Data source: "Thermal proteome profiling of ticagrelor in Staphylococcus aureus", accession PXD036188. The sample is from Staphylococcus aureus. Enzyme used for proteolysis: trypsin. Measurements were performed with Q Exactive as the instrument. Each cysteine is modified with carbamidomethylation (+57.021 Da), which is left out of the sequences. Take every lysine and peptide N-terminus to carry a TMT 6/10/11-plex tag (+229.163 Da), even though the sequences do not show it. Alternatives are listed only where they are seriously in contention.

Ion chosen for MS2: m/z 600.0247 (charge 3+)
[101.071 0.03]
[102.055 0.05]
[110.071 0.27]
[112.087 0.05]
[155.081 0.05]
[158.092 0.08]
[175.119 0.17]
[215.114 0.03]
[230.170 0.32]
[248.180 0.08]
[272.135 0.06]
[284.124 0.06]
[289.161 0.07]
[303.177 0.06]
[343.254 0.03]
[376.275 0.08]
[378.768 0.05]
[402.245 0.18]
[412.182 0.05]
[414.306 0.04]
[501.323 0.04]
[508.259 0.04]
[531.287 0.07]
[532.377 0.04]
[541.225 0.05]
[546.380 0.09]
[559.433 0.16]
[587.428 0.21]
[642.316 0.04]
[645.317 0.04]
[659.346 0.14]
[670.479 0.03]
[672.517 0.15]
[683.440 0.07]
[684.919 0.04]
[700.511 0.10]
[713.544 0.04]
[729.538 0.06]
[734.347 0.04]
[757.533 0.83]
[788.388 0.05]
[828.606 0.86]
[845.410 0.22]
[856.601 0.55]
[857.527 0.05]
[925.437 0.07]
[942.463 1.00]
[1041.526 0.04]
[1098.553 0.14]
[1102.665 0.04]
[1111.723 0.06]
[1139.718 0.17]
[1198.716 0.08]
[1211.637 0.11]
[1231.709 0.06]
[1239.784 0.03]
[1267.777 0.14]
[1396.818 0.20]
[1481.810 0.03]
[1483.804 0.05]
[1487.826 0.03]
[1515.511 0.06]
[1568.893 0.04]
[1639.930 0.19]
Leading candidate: KIGVPGEQELGGR
Confidence: 50%
Other candidates: KLGVPGEQELGGR, 50%
These differ only by I and L, which have the same mass.
Measured neutral mass: 1797.052 Da
Fragment annotation for the leading candidate: immonium Q = 101.071 | immonium E = 102.055 | immonium R-NH3 = 112.087 | PG internal = 155.081 | y1-NH3 = 158.092 | y1 = 175.119 | y2-NH3 = 215.114 | tag ion = 230.170 | y3-NH3 = 272.135 | PGE internal = 284.124 | y3 = 289.161 | y4 = 402.245 | PGEQ internal = 412.182 | y5 = 531.287 | PGEQE internal = 541.225 | a1 = 559.433 | b1 = 587.428 | y6-NH3 = 642.316 | y6 = 659.346 | a2 = 672.517 | b2 = 700.511 | a3 = 729.538 | b3 = 757.533 | y7 = 788.388 | a4 = 828.606 | y8 = 845.410 | b4 = 856.601 | y9-NH3 = 925.437 | y9 = 942.463 | y10 = 1041.526 | y11 = 1098.553 | a7 = 1111.723 | b7 = 1139.718 | y12 = 1211.637 | a8 = 1239.784 | b8 = 1267.777 | b9 = 1396.818